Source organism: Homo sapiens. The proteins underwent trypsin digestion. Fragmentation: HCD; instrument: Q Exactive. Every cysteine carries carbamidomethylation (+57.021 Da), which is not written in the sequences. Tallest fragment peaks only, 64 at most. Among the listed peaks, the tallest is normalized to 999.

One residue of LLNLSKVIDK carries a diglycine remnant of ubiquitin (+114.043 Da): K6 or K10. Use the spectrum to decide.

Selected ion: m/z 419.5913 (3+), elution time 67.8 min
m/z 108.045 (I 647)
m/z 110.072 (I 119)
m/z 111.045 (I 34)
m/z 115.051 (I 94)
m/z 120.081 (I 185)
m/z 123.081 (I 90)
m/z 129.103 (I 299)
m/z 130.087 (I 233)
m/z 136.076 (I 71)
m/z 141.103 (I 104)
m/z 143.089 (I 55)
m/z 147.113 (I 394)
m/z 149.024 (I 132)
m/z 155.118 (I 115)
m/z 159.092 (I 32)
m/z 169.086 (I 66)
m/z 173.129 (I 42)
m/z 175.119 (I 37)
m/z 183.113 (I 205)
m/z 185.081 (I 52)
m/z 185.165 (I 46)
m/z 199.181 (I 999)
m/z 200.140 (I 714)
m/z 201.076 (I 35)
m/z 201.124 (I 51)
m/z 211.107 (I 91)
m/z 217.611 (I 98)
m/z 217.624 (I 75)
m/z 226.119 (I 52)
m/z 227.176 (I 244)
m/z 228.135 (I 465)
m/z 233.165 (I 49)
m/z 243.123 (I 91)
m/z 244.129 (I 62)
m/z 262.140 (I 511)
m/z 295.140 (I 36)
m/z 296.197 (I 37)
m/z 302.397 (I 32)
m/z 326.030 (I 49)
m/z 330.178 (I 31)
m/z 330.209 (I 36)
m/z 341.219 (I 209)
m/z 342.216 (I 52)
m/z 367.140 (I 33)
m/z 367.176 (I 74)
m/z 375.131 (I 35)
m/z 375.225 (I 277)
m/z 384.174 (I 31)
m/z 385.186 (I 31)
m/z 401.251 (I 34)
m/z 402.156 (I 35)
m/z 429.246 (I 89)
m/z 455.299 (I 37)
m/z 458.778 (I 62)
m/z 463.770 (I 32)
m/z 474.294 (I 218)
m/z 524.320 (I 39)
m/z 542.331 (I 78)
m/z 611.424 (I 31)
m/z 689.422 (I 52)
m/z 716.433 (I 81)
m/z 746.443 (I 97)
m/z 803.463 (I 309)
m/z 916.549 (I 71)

It sits on K6: LLNLSK(gg)VIDK. Looking at y1 at 147.113, y2 at 262.140 and y3 at 375.225, the match is with K6, not with K10.

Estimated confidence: almost certain
Peak assignments:
y1: 147.113
y2: 262.140
y3: 375.225
y4: 474.294
y5: 716.433
y6: 803.463
y7: 916.549
y7^2: 458.778
b2: 227.176
b3: 341.219
y1-H2O: 129.103
y1-NH3: 130.087
y2-H2O: 244.129
a2: 199.181
LS-CO internal: 173.129
LS-H2O internal: 183.113
LN-CO internal: 200.140
LS internal: 201.124
LN internal: 228.135
SK(gg) internal: 330.178
K(gg)V internal: 342.216
SK(gg)V internal: 429.246
K(gg)VI internal: 455.299
LSK(gg)V internal: 542.331